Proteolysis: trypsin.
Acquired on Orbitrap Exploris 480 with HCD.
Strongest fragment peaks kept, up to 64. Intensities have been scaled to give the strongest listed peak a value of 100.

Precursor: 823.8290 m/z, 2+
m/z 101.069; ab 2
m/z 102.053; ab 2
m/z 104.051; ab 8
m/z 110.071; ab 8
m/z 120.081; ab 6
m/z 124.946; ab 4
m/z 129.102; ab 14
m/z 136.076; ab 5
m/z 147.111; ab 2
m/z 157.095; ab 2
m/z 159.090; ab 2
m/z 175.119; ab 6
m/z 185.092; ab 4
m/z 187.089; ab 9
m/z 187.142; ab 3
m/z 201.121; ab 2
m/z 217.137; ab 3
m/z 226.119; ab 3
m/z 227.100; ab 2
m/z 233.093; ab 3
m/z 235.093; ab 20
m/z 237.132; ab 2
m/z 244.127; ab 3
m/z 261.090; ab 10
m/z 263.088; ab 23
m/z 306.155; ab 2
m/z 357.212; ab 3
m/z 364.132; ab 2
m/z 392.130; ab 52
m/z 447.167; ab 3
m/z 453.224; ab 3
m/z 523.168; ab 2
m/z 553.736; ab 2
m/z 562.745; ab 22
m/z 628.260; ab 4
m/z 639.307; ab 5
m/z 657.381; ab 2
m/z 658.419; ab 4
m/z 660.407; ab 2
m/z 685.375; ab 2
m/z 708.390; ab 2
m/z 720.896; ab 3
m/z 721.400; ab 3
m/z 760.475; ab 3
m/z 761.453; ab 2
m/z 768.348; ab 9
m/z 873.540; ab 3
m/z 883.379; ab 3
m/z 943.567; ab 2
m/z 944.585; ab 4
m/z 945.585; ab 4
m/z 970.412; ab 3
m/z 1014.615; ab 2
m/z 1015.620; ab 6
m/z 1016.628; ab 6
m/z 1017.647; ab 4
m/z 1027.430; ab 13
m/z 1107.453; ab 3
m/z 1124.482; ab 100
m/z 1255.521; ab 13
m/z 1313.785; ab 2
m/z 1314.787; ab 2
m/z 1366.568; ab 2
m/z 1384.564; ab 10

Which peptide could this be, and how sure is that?
  MMEMPGSDEWFMR 99%

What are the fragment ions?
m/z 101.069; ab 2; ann ?
m/z 102.053; ab 2; ann Imm-E
m/z 104.051; ab 8; ann Imm-M
m/z 110.071; ab 8; ann ?
m/z 120.081; ab 6; ann Imm-F
m/z 124.946; ab 4; ann ?
m/z 129.102; ab 14; ann ?
m/z 136.076; ab 5; ann ?
m/z 147.111; ab 2; ann ?
m/z 157.095; ab 2; ann ?
m/z 159.090; ab 2; ann Imm-W
m/z 175.119; ab 6; ann y1
m/z 185.092; ab 4; ann ?
m/z 187.089; ab 9; ann ?
m/z 187.142; ab 3; ann ?
m/z 201.121; ab 2; ann ?
m/z 217.137; ab 3; ann ?
m/z 226.119; ab 3; ann ?
m/z 227.100; ab 2; ann ?
m/z 233.093; ab 3; ann ?
m/z 235.093; ab 20; ann a2
m/z 237.132; ab 2; ann ?
m/z 244.127; ab 3; ann ?
m/z 261.090; ab 10; ann int ME
m/z 263.088; ab 23; ann b2
m/z 306.155; ab 2; ann ?
m/z 357.212; ab 3; ann ?
m/z 364.132; ab 2; ann a3
m/z 392.130; ab 52; ann b3
m/z 447.167; ab 3; ann ?
m/z 453.224; ab 3; ann y3
m/z 523.168; ab 2; ann b4
m/z 553.736; ab 2; ann y9-H2O 2+
m/z 562.745; ab 22; ann y9 2+
m/z 628.260; ab 4; ann y10 2+
m/z 639.307; ab 5; ann y4
m/z 657.381; ab 2; ann ?
m/z 658.419; ab 4; ann ?
m/z 660.407; ab 2; ann ?
m/z 685.375; ab 2; ann ?
m/z 708.390; ab 2; ann ?
m/z 720.896; ab 3; ann ?
m/z 721.400; ab 3; ann ?
m/z 760.475; ab 3; ann ?
m/z 761.453; ab 2; ann ?
m/z 768.348; ab 9; ann y5
m/z 873.540; ab 3; ann ?
m/z 883.379; ab 3; ann y6
m/z 943.567; ab 2; ann ?
m/z 944.585; ab 4; ann ?
m/z 945.585; ab 4; ann ?
m/z 970.412; ab 3; ann y7
m/z 1014.615; ab 2; ann ?
m/z 1015.620; ab 6; ann ?
m/z 1016.628; ab 6; ann ?
m/z 1017.647; ab 4; ann ?
m/z 1027.430; ab 13; ann y8
m/z 1107.453; ab 3; ann y9-NH3
m/z 1124.482; ab 100; ann y9
m/z 1255.521; ab 13; ann y10
m/z 1313.785; ab 2; ann ?
m/z 1314.787; ab 2; ann ?
m/z 1366.568; ab 2; ann ?
m/z 1384.564; ab 10; ann y11

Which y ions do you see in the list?
y1, y3, y4, y5, y6, y7, y8, y9, y10 and y11.

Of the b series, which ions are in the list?
b2, b3 and b4.

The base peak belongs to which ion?
Peak m/z 1124.482 -> y9: the last 9 residues (PGSDEWFMR), charge 1+.